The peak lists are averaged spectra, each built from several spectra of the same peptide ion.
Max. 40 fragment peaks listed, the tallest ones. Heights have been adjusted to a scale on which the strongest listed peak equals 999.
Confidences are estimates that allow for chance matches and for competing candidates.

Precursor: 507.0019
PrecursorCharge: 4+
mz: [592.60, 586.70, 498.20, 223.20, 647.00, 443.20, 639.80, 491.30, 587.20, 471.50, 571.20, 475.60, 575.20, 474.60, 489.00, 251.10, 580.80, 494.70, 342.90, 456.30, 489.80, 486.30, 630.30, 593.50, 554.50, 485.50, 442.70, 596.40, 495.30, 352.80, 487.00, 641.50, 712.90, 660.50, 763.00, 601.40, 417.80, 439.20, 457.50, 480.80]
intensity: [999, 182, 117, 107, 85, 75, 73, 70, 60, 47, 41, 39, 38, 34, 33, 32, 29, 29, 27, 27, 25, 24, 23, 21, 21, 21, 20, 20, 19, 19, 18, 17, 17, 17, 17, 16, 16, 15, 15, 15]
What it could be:
1. SYNHVM(ox)EEANLQHPLVK | 99%
Chemical formula: C88H137N25O28S
Calculated monoisotopic mass: 2023.9786 Da
Intensity explained: 50%
Protein match: Nucleoporin nup211 (nup211, O74424)
Protein positions: 432-448
Protein's organism: Schizosaccharomyces pombe
Residues the ladder does not order: N3-N10, L11-H13, P14-K17
Peak assignments:
| m/z | ion |
|---|---|
| 223.20 | a2 |
| 251.10 | b2 |
| 456.30 | y4 |
| 592.60 | y15+++ |
| 596.40 | b10++ |
| 647.00 | y16+++ |

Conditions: The sample under study is from Schizosaccharomyces pombe. The method of fragmentation was CID. Fragment m/z values are accurate only to about 0.5.